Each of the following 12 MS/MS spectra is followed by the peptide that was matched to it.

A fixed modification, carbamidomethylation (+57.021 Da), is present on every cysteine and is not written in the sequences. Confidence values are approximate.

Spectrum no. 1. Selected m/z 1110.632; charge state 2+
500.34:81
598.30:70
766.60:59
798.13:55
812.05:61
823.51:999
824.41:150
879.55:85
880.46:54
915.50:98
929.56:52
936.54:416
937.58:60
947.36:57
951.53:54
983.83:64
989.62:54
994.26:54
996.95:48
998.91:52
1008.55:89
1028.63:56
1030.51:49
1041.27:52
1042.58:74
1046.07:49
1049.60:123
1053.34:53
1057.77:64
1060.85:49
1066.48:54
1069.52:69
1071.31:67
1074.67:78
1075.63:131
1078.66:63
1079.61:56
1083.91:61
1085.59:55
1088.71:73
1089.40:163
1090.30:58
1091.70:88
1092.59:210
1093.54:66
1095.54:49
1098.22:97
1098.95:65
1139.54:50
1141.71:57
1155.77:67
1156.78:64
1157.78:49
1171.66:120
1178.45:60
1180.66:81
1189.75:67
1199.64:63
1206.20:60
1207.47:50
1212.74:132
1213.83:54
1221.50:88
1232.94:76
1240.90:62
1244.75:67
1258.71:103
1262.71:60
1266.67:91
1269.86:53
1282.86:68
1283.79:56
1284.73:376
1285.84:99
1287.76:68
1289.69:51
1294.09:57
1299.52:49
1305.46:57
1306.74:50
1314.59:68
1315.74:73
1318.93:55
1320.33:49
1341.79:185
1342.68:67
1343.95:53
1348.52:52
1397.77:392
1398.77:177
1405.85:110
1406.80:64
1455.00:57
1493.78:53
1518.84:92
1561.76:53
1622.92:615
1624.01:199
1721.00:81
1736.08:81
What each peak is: 500.34 y4 | 598.30 b5 | 823.51 y7 | 824.41 y7 13C | 879.55 b8 | 880.46 b8 13C | 936.54 y8 | 937.58 y8 13C | 989.62 y17(2+) | 1008.55 b9 | 1046.07 y18(2+) | 1049.60 y9 | 1171.66 b10 | 1212.74 y10 | 1213.83 y10 13C | 1266.67 b11-H2O | 1284.73 b11 | 1285.84 b11 13C | 1341.79 y11 | 1342.68 y11 13C | 1397.77 b12 | 1398.77 b12 13C | 1622.92 y14 | 1624.01 y14 13C | 1721.00 b15 | 1736.08 y15
Possible sequences:
1. EIEILPAIEYLLPLLNPNR [almost certain, 99%]

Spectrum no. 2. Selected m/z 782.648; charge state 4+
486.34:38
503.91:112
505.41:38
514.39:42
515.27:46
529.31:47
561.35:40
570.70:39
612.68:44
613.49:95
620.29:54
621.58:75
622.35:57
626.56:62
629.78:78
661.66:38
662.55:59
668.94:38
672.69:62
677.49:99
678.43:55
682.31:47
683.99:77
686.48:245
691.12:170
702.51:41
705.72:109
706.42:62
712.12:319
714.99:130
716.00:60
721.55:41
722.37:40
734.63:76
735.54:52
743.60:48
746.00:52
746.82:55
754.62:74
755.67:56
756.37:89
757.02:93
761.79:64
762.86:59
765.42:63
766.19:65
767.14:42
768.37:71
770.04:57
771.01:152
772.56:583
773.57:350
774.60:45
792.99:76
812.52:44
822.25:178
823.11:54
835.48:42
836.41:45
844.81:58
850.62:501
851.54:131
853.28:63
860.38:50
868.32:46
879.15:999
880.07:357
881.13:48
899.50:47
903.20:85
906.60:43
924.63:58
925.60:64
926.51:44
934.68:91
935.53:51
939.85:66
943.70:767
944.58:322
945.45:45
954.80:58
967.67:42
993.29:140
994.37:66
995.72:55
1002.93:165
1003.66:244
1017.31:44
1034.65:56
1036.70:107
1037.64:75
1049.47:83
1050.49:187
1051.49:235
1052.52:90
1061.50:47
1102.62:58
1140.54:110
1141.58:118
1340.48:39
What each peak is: 686.48 b12(2+) | 691.12 y12(2+) | 714.99 b13(2+) | 772.56 y13(2+) | 822.25 y14(2+) | 850.62 y15(2+) | 879.15 y16(2+) | 925.60 b8 | 926.51 b8 13C | 934.68 y25(3+) or y17-H2O(2+) | 943.70 y17(2+) | 993.29 y18(2+) | 1036.70 y19(2+) | 1051.49 b19-H2O(2+)
Possible sequences:
1. KPTVQEEIMSVEGGVYENEPVREPGVVR [almost certain, 98%]

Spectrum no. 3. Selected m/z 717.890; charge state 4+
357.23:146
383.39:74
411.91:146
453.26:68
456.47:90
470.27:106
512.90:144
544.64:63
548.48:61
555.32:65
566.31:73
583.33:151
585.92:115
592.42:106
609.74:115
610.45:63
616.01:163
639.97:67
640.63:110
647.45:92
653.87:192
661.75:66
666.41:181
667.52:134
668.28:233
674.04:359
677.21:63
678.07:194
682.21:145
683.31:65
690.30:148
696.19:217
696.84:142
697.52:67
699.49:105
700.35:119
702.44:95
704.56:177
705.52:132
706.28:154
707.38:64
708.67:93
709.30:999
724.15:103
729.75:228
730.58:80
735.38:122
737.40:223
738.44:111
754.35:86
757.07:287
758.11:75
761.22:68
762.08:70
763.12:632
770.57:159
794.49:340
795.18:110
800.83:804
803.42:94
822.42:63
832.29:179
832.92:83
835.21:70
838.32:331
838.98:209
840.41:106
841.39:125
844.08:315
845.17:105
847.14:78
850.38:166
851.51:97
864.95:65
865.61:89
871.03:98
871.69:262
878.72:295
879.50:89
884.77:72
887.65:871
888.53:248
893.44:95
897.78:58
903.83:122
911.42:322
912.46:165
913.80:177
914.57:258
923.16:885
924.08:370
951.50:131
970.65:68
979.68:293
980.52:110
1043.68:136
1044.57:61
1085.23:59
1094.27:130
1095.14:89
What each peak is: 357.23 b3 | 470.27 b4 | 583.33 b5 | 666.41 y6 | 674.04 b19(3+) | 737.40 y7 | 738.44 y7 13C | 763.12 y22(3+) | 770.57 y14(2+) | 800.83 y23(3+) | 822.42 b8-H2O | 838.32 y24(3+) | 840.41 b8 | 844.08 y15(2+) | 850.38 y8 | 851.51 y8 13C | 887.65 y16(2+) | 911.42 b9 | 912.46 b9 13C | 923.16 y17(2+) | 951.50 y9 | 979.68 y18(2+) | 1043.68 y20(2+) | 1094.27 y21(2+)
Possible sequences:
1. CPVLLVTGALASFNHTVHTLAGFMLAK [almost certain, 99%]

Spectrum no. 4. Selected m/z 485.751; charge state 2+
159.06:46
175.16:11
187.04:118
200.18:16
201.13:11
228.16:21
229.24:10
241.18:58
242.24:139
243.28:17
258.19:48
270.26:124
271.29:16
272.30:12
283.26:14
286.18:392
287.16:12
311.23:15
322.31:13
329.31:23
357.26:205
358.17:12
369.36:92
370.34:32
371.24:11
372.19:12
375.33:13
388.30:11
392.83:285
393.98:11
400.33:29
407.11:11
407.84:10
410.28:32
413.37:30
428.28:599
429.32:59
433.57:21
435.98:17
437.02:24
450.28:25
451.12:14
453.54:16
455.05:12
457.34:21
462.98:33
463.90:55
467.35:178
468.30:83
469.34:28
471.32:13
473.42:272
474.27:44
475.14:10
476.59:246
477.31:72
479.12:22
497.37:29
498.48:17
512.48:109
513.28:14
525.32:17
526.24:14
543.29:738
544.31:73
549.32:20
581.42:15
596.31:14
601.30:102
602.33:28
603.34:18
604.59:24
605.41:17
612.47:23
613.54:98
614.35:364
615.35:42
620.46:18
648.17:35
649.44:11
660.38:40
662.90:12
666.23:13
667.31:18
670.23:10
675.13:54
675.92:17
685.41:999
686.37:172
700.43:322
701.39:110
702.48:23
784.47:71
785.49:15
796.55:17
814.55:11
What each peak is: 159.06 a2 | 187.04 b2 | 258.19 a3 | 286.18 b3 | 329.31 a4 | 357.26 b4 | 392.83 y8(2+) | 410.28 b5-H2O | 428.28 b5 | 476.59 precursor-H2O(2+) | 543.29 y5 | 544.31 y5 13C | 614.35 y6 | 615.35 y6 13C | 685.41 y7 | 686.37 y7 13C | 784.47 y8 | 785.49 y8 13C
Possible sequences:
1. DAVAAPAAER [almost certain, 99%]

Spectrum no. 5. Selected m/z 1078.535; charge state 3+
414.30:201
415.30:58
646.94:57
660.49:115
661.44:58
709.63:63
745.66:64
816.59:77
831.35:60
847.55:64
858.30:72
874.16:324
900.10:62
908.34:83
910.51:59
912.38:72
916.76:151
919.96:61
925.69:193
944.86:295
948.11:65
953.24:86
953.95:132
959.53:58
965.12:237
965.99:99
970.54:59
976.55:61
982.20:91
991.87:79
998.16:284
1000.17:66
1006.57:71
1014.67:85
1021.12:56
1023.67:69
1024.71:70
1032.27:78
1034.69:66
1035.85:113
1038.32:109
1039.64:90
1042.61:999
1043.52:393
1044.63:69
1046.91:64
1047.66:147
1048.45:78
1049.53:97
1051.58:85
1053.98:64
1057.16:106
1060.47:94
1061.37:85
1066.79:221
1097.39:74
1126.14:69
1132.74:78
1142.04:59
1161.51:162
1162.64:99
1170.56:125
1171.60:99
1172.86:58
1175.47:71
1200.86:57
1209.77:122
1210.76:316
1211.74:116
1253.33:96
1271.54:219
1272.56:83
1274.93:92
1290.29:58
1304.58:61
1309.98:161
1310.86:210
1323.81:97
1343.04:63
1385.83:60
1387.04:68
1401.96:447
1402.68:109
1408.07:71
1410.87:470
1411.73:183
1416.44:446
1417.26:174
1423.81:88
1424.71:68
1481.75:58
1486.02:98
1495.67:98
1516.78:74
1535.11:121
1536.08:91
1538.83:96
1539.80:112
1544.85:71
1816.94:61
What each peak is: 414.30 y4 | 415.30 y4 13C | 816.59 y7 | 874.16 y23(3+) | 900.10 y16(2+) | 925.69 b16(2+) | 944.86 y25(3+) | 982.20 b17(2+) | 998.16 y26(3+) | 1021.12 y18(2+) | 1035.85 y27(3+) | 1042.61 y9 | 1043.52 y9 13C | 1142.04 y20(2+) | 1170.56 y10 | 1171.60 y10 13C | 1209.77 b21(2+) | 1210.76 y21(2+) | 1253.33 b22(2+) | 1271.54 y11 | 1272.56 y11 13C | 1274.93 y22(2+) | 1304.58 b11-H2O | 1401.96 b24-H2O(2+) | 1410.87 b24(2+) | 1416.44 y25(2+) | 1481.75 y13-H2O | 1486.02 b26-H2O(2+) | 1516.78 b13-H2O
Possible sequences:
1. ELCPDAKHELELVEADLTKPESWEPAVK [almost certain, 99%]

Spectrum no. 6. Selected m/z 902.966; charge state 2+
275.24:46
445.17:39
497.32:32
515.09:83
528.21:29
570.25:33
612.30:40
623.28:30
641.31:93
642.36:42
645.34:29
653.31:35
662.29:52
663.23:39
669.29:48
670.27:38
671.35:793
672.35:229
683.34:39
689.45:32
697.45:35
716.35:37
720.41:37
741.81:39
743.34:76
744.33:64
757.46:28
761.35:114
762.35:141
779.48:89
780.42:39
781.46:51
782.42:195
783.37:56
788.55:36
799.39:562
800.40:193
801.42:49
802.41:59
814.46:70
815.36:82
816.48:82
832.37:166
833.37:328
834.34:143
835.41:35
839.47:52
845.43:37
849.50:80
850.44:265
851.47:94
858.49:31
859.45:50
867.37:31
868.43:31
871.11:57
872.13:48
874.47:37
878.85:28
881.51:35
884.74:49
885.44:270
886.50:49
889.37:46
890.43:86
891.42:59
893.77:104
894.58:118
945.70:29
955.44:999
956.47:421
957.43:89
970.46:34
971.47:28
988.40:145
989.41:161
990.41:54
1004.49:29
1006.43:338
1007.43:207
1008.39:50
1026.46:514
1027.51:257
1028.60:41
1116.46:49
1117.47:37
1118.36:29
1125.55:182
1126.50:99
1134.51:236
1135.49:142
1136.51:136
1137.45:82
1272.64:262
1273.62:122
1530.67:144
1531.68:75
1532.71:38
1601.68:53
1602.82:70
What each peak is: 275.24 y3 | 445.17 y5 | 515.09 b5-H2O | 653.31 y7-H2O | 662.29 b6-H2O | 671.35 y7 | 672.35 y7 13C | 761.35 b7-H2O | 762.35 b7-NH3 | 779.48 b7 | 780.42 b7 13C | 782.42 y8-NH3 | 783.37 y8-NH3 13C | 799.39 y8 | 800.40 y8 13C | 832.37 b8-H2O | 833.37 b8-NH3 | 834.34 b8-NH3 13C | 850.44 b8 | 851.47 b8 13C | 881.51 y9-NH3 | 889.37 b9-H2O | 890.43 b9-NH3 | 891.42 b9-NH3 13C | 893.77 precursor-H2O(2+) | 955.44 y10 | 956.47 y10 13C | 988.40 b10-H2O | 989.41 b10-NH3 | 990.41 b10-NH3 13C | 1006.43 b10 | 1007.43 b10 13C | 1026.46 y11 | 1027.51 y11 13C | 1116.46 b11-H2O | 1125.55 y12 | 1126.50 y12 13C | 1134.51 b11 | 1135.49 b11 13C | 1272.64 y13 | 1273.62 y13 13C | 1530.67 b15 | 1531.68 b15 13C | 1601.68 b16
Possible sequences:
1. NTMSVFVAGVQPEGIAGK [almost certain, 99%]

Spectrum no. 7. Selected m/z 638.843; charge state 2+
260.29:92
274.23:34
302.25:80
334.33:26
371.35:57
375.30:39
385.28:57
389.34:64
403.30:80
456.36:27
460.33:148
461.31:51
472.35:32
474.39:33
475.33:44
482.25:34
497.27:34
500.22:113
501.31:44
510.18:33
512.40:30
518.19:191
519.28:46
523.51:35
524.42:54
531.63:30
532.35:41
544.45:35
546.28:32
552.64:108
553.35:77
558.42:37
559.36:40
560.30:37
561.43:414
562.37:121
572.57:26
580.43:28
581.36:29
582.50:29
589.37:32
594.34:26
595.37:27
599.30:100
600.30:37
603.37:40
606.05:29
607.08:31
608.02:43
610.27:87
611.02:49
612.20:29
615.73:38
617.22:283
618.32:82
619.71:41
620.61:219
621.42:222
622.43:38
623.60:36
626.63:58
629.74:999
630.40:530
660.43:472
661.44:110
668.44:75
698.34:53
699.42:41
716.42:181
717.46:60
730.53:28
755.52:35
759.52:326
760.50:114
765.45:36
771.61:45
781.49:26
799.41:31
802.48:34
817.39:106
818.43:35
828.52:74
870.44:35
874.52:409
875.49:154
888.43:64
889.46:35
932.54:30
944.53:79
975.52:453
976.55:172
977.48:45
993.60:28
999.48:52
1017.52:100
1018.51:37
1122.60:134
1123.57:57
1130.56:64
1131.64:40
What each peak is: 260.29 y2 | 274.23 a3 | 302.25 b3 | 375.30 a4 | 385.28 b4-H2O | 389.34 y3 | 403.30 b4 | 460.33 y4 | 461.31 y4 13C | 500.22 b5-H2O | 501.31 b5-H2O 13C | 518.19 b5 | 519.28 b5 13C | 561.43 y5 | 562.37 y5 13C | 599.30 b6-H2O | 600.30 b6-H2O 13C | 610.27 y11(2+) | 617.22 b6 | 618.32 b6 13C | 629.74 precursor-H2O(2+) | 660.43 y6 | 661.44 y6 13C | 698.34 b7-H2O | 716.42 b7 | 717.46 b7 13C | 759.52 y7 | 760.50 y7 13C | 799.41 b8-H2O | 817.39 b8 | 818.43 b8 13C | 870.44 b9-H2O | 874.52 y8 | 875.49 y8 13C | 888.43 b9 | 889.46 b9 13C | 975.52 y9 | 976.55 y9 13C | 999.48 b10-H2O | 1017.52 b10 | 1018.51 b10 13C | 1122.60 y10 | 1123.57 y10 13C | 1130.56 b11 | 1131.64 b11 13C
Possible sequences:
1. GPFTDVVTAELK [almost certain, 99%]

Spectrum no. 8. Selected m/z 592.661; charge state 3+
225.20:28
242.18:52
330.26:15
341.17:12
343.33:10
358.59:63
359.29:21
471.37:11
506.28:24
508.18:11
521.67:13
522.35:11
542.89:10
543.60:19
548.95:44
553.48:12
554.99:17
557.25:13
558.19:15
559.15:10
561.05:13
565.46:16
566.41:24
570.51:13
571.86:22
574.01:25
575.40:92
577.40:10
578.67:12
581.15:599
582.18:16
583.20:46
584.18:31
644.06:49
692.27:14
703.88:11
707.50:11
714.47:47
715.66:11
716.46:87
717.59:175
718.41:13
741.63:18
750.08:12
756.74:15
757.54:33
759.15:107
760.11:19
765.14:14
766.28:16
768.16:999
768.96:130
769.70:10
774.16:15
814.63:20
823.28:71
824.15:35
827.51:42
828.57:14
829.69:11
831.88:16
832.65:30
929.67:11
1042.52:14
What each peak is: 225.20 b2-NH3 | 242.18 b2 | 575.40 a5 | 716.46 y6 | 717.59 y12(2+) | 759.15 y13-H2O(2+) | 768.16 y13(2+)
Possible sequences:
1. LQTFLTGWLPETNKK [almost certain, 99%]

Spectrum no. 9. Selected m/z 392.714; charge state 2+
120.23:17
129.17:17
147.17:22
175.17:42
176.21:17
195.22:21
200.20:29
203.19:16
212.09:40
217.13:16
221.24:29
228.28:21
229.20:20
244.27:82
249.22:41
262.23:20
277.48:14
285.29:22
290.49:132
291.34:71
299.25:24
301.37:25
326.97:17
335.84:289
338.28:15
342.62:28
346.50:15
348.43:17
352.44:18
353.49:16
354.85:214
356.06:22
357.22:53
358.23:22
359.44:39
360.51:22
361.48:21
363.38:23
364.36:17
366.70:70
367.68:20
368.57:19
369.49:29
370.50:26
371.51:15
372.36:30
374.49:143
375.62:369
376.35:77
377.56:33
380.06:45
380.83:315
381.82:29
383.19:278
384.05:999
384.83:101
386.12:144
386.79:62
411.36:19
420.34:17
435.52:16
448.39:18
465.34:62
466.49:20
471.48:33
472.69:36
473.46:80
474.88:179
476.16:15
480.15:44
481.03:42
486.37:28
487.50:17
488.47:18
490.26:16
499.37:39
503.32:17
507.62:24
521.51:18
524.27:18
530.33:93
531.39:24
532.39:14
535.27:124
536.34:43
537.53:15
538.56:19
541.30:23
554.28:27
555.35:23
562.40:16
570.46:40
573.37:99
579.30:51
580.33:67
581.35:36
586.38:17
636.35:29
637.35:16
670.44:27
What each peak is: 147.17 y1 | 212.09 b2 | 244.27 y2 | 299.25 b3 | 335.84 y6(2+) | 357.22 y3 | 384.05 precursor-H2O(2+) | 486.37 y4 | 541.30 b5 | 573.37 y5 | 670.44 y6
Possible sequences:
1. NPSELPK [almost certain, 98%]

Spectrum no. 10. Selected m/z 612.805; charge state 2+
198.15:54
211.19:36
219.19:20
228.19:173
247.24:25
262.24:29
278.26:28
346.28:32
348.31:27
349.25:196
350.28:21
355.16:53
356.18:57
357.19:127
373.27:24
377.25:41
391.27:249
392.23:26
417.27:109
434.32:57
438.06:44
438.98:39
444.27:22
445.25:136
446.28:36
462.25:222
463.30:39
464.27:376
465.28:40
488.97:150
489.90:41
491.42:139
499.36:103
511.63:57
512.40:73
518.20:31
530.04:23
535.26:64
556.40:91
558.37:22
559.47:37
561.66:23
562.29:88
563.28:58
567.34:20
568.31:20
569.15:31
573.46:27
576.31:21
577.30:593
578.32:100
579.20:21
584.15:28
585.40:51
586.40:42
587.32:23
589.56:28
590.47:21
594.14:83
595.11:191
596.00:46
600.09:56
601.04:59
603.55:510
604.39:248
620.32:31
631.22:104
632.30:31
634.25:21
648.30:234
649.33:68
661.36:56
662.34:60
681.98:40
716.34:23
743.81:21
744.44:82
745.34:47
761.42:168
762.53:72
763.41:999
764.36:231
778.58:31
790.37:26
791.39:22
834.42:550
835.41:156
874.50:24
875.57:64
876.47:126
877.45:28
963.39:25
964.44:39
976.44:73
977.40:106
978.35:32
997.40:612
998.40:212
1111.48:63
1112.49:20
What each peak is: 211.19 b2-NH3 | 228.19 b2 | 262.24 y2 | 349.25 y3 | 350.28 y3 13C | 391.27 b3 | 392.23 b3 13C | 434.32 a4 | 444.27 b4-H2O | 445.25 b4-NH3 | 462.25 b4 | 463.30 b4 13C | 464.27 y4 | 465.28 y4 13C | 499.36 y8(2+) | 556.40 y9(2+) | 577.30 y5 | 578.32 y5 13C | 603.55 precursor-H2O(2+) | 631.22 b5-NH3 | 632.30 b5-NH3 13C | 648.30 b5 | 649.33 b5 13C | 744.44 b6-NH3 | 761.42 b6 | 762.53 b6 13C | 763.41 y6 | 764.36 y6 13C | 834.42 y7 | 835.41 y7 13C | 876.47 b7 | 877.45 b7 13C | 963.39 b8 | 997.40 y8 | 998.40 y8 13C | 1111.48 y9 | 1112.49 y9 13C
Possible sequences:
1. INYAWLDSSR [almost certain, 99%]

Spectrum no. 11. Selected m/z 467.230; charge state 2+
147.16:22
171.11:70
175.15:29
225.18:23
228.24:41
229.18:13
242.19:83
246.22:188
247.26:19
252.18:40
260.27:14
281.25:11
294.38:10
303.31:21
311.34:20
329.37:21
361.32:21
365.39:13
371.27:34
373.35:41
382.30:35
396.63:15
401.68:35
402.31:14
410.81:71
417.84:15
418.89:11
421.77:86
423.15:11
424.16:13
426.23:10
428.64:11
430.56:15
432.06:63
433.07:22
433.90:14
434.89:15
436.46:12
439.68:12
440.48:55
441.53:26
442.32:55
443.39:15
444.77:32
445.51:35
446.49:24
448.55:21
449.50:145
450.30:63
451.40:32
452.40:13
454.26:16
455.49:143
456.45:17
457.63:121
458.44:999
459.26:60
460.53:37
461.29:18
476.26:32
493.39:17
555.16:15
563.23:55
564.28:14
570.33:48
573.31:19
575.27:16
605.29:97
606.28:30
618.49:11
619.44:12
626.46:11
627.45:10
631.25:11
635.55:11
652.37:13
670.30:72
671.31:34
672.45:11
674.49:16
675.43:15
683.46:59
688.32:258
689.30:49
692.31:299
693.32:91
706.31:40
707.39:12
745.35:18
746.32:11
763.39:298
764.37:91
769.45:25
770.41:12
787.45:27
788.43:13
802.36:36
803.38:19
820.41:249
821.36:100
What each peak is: 147.16 y1 | 171.11 b2 | 246.22 y2 | 361.32 y3 | 458.44 precursor-H2O(2+) | 476.26 y4 | 605.29 y5 | 606.28 y5 13C | 670.30 b7-H2O | 671.31 b7-H2O 13C | 688.32 b7 | 706.31 y6 | 707.39 y6 13C | 763.39 y7 | 764.37 y7 13C | 769.45 b8-H2O | 770.41 b8-H2O 13C | 787.45 b8 | 788.43 b8 13C | 802.36 y8-H2O | 820.41 y8 | 821.36 y8 13C
Possible sequences:
1. LGGTEDDVK [almost certain, 99%]

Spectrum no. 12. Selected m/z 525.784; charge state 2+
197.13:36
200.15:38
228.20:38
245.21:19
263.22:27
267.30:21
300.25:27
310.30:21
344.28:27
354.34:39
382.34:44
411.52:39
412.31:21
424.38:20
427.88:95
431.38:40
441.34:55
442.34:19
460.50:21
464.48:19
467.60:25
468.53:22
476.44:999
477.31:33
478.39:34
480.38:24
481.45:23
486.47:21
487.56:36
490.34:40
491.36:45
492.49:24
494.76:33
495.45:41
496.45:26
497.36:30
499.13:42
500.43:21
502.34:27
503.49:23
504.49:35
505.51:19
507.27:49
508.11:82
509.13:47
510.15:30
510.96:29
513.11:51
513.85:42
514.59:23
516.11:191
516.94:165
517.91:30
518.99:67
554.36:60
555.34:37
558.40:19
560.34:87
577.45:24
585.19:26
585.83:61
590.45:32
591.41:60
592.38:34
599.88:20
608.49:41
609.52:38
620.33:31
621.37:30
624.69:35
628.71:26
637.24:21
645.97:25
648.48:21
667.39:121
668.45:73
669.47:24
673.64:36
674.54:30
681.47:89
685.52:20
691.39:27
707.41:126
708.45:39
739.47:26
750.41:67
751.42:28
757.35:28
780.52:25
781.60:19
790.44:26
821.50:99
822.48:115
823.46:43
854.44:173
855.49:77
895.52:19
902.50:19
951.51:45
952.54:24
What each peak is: 197.13 b2 | 344.28 b3 | 427.88 y7(2+) | 431.38 y4 | 476.44 y8(2+) | 491.36 b4 | 560.34 y5 | 620.33 b5 | 691.39 b6 | 707.41 y6 | 708.45 y6 13C | 790.44 b7 | 854.44 y7 | 855.49 y7 13C | 951.51 y8 | 952.54 y8 13C
Possible sequences:
1. VPFFEAVNK [almost certain, 99%]

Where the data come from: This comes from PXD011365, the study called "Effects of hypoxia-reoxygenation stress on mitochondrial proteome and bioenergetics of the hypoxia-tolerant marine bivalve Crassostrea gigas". The specimen is from Magallana gigas. Digestion: trypsin. Low-resolution MS/MS; allow 0.5 m/z on fragment masses.